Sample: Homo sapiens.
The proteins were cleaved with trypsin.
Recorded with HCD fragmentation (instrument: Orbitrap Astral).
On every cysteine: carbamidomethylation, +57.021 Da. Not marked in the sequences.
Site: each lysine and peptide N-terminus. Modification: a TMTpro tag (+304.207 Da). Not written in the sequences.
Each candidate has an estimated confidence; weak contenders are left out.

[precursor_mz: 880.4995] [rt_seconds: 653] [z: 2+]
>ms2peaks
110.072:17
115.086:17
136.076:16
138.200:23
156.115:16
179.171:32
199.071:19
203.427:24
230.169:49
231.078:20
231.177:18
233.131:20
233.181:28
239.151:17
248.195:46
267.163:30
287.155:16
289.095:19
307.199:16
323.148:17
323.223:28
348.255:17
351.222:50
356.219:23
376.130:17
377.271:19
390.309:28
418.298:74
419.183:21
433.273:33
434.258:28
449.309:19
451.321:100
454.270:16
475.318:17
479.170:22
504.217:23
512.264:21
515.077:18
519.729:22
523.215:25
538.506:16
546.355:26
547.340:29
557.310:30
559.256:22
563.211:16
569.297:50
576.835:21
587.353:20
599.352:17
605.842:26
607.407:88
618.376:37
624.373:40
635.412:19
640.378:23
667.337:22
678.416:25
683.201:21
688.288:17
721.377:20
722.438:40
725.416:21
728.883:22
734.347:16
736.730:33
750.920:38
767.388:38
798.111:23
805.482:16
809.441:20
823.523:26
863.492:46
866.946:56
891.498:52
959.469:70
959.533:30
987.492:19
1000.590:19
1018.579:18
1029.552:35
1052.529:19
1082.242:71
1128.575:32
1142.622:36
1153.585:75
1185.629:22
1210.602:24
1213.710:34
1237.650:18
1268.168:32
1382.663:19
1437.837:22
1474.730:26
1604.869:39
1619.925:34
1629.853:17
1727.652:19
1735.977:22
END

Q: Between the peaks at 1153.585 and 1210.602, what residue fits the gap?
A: Gap: 57.017 | Match: glycine (G) | Residue mass: 57.021

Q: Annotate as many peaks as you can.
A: 390.31 -> a(1), 418.30 -> b(1), 451.32 -> y(1), 547.34 -> b(2), 607.41 -> y(3), 618.38 -> b(3), 722.44 -> y(4), 863.49 -> a(5), 891.50 -> b(5), 1029.55 -> y(6), 1142.62 -> y(7), 1153.59 -> b(7), 1210.60 -> b(8)

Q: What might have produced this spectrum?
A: LEALCFDGVK
Est. probability: 99%

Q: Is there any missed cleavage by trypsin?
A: No.